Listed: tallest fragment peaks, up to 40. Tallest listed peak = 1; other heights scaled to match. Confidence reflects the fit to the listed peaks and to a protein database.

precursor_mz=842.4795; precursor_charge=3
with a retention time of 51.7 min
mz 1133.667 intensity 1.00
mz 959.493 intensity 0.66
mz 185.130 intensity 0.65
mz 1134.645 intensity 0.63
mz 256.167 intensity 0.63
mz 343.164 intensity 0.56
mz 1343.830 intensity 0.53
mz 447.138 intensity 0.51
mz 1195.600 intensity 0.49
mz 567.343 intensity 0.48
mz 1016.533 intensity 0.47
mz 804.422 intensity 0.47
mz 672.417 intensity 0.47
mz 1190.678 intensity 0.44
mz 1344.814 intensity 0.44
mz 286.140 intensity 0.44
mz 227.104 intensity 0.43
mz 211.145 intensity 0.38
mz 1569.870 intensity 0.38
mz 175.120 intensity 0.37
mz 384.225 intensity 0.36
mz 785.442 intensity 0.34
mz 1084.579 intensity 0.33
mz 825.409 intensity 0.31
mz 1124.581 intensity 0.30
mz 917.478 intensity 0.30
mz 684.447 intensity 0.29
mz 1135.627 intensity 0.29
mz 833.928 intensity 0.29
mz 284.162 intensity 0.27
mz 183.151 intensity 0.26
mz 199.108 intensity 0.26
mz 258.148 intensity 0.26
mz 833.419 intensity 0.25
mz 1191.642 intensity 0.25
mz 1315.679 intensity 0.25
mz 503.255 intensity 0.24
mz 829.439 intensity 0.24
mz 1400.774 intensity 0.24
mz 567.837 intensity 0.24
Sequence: IAAAGLDVTSPE[Carbamidomethyl]PLPTNHPLLTLK
Probability correct: 0.20
Alternative assignments: IAAAGLD[Carbamidomethyl]VTSPEPLPTNHPLLTLK (0.15)
Peaks accounted for (best match): 185.130 = b2+, 256.167 = b3+, 286.140 = internal-GLD, 384.225 = b5+, 567.343 = y10++, 672.417 = y12++, 1133.667 = y10+, 1135.627 = y21++, 1343.830 = y12+

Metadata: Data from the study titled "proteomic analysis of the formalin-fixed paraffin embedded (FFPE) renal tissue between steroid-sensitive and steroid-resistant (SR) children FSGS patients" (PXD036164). The sample was taken from Homo sapiens. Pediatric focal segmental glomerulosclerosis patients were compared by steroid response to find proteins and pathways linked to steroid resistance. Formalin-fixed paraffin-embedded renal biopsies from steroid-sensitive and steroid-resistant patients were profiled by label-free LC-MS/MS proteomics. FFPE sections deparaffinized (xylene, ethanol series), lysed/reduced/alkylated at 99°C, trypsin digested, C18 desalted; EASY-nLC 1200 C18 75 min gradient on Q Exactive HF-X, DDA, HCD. The sample: material: kidney biopsy, formalin-fixed paraffin-embedded; clinical group: focal segmental glomerulosclerosis (children). The protein sample was treated with trypsin for digestion. Fragmentation method: HCD.